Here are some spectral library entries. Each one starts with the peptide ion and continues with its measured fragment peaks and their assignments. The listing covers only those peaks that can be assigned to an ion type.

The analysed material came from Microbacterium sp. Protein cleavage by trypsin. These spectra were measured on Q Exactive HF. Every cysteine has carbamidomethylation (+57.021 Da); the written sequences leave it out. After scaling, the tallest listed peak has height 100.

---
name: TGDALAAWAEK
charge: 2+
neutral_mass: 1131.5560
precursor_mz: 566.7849
moz: [274.103,675.344,159.076,604.305,788.428,533.273,347.194,345.141,147.113,131.082,859.472,974.490,276.155,129.103,244.093,258.147,86.097,1031.518,130.087]
y: [100,79,70,46,39,36,29,26,24,24,23,14,13,12,11,10,10,9,8]
assignment: ["b3","y6","b2","y5","y7","y4","y3","b4","y1","a2","y8","y9","y2","y1-H2O","GDA internal","y2-H2O","immonium L/I","y10","y1-NH3"]
Match confidence: 0.99

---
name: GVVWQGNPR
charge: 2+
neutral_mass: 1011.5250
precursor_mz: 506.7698
moz: [129.102,72.081,571.300,757.375,70.066,157.097,443.234,159.091]
y: [100,74,73,67,39,32,30,24]
assignment: ["a2","immonium V","y5","y6","immonium P","b2","y4","immonium W"]
Match confidence: 0.99

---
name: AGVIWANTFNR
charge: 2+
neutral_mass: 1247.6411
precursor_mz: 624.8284
moz: [908.438,228.135,722.356,1021.529,651.325,175.120]
y: [100,76,71,18,14,14]
assignment: ["y7","b3","y6","y8","y5","y1"]
Match confidence: 0.99

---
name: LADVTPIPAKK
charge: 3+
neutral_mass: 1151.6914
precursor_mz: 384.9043
moz: [86.097,129.102,443.297,187.107,157.134,275.208,84.081,297.191,185.128,482.260,200.139,183.149,300.154,653.434,215.102,147.113,500.266,211.144,130.086,169.097,346.243,201.122,754.482,316.150]
y: [100,85,78,23,19,19,19,19,16,16,16,15,15,14,11,10,10,10,6,5,5,4,4,4]
assignment: ["immonium L/I","y1-H2O","y4","DV-CO internal","a2","y2","immonium K-NH3","PAK internal","b2","b5-H2O","AK internal","PI-CO internal","b3","y6","DV internal","y1","b5","PI internal","y1-NH3","PA internal","y3","VT internal","y7","DVT internal"]
Match confidence: 0.99